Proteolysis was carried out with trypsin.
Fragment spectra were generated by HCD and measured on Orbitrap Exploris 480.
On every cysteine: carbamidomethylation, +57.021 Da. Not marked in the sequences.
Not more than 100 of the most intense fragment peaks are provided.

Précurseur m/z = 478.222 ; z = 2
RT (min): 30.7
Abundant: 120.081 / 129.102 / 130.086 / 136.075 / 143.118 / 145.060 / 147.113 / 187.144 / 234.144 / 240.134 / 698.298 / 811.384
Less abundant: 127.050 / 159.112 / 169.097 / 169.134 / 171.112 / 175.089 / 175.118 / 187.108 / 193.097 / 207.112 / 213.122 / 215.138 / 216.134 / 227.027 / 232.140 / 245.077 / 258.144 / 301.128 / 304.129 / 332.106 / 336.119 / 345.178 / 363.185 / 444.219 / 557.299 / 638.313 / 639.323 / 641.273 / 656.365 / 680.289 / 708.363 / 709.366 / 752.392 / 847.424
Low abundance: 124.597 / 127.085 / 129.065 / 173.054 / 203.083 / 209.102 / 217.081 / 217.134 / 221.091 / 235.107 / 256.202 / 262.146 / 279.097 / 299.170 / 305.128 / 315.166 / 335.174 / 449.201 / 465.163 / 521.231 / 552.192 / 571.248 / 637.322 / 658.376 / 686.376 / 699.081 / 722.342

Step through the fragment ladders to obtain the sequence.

Precursor at m/z 478.222 and 2+, hence neutral mass 954.429 Da.

Start at 19.018 (water plus a proton) and follow the y series from the C-terminus:
y1 147.113: +128.095 = K
y2 234.144: +87.031 = S
y3 363.185: +129.041 = E
y5 641.273: +278.088 = maybe D + Y, or M + M(+15.99); order not shown
y6 698.298: +57.025 = G
y7 811.384: +113.086 = L/I
From the final y ion to the full peptide (MH+): 144.05 = maybe G + S; order not shown

b ladder, starting at 1.007 for a proton, read from the N-terminus:
b? 145.060: +144.053 = maybe G + S; order not shown
b? 258.144: +113.084 = L/I
b? 315.166: +57.022 = G

That gives (144.053 Da)LG(278.088 Da)ESK; these steps do not settle the rest. Mass does not tell L from I, so L stands for either.

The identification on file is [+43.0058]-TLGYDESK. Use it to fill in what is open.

144.053 Da is [+43.0058]-T, whose residues add up to 144.053.
278.088 Da is YD, whose residues add up to 278.090.
The whole peptide comes to 954.429 Da, against 954.429 measured.

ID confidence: 90%
Labelled peaks:
- 129.102: y1-H2O
- 130.086: y1-NH3
- 136.075: immonium Y
- 143.118: internal-LG-CO
- 145.060: b1
- 147.113: y1
- 171.112: internal-LG
- 193.097: internal-GY-CO
- 216.134: y2-H2O
- 217.081: internal-ES
- 221.091: internal-GY
- 234.144: y2
- 240.134: b2-H2O
- 245.077: internal-DE
- 258.144: b2
- 279.097: internal-YD
- 315.166: b3
- 332.106: internal-DES
- 336.119: internal-GYD
- 345.178: y3-H2O
- 363.185: y3
- 449.201: internal-LGYD
- 465.163: internal-GYDE
- 641.273: y5
- 680.289: y6-H2O
- 698.298: y6
- 811.384: y7